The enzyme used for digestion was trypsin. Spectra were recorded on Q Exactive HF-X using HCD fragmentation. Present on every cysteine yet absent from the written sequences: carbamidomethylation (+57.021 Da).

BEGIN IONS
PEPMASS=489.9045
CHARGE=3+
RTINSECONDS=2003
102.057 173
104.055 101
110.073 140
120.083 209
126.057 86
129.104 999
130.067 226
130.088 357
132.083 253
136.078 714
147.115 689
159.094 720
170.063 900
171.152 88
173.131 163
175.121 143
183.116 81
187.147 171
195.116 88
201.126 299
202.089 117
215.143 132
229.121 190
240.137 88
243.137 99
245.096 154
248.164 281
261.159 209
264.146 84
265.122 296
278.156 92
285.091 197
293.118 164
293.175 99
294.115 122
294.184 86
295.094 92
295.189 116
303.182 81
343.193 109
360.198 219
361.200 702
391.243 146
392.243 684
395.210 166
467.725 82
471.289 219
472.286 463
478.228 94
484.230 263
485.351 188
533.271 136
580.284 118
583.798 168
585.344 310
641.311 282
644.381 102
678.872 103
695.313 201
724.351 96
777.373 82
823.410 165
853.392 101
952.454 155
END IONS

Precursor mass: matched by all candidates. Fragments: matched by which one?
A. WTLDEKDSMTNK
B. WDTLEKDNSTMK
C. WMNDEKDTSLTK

B; WDTLEKDNSTMK. The counts of b and y ions that match are 7 for A, 9 for B and 3 for C.

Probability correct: 99%
Identified fragments: 102.057 [immonium E], 104.055 [immonium M], 129.104 [y1-H2O], 130.088 [y1-NH3], 147.115 [y1], 159.094 [immonium W], 278.156 [y2], 467.725 [y8-H2O++], 472.286 [internal TLEK], 484.230 [prec-NH3+++], 533.271 [y9++], 580.284 [y5], 583.798 [y10++], 641.311 [y11++], 695.313 [y6], 823.410 [y7], 952.454 [y8]